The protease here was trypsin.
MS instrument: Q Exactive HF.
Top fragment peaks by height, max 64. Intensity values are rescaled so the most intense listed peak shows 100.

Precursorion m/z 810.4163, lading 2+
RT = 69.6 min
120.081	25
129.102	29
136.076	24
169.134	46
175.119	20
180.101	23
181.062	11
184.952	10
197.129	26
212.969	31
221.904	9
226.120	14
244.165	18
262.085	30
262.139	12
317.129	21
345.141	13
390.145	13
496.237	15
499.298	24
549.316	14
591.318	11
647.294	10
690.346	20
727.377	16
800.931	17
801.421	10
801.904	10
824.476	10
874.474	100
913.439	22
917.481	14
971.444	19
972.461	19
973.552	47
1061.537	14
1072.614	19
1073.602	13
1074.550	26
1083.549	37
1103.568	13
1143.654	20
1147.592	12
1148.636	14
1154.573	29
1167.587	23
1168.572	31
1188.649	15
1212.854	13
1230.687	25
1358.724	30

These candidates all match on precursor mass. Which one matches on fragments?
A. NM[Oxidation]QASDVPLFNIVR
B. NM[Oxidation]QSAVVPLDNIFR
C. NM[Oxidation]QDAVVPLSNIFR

The answer is B. Matched b and y ions stand at 7 for A, 11 for B and 6 for C.

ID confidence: 99%
What each peak is: 175.119 y1 +R | 549.316 y4 +NIF | 874.474 y7 +PLD | 973.552 y8 +V | 1072.614 y9 +V | 1143.654 y10 +A | 1230.687 y11 +S | 1358.724 y12 +Q | 262.085 b2 +NM[Oxidation] | 390.145 b3 +Q | 647.294 b6 +SAV | 801.421 p-18^2+ | 801.904 p-17^2+ | 120.081 imm(F)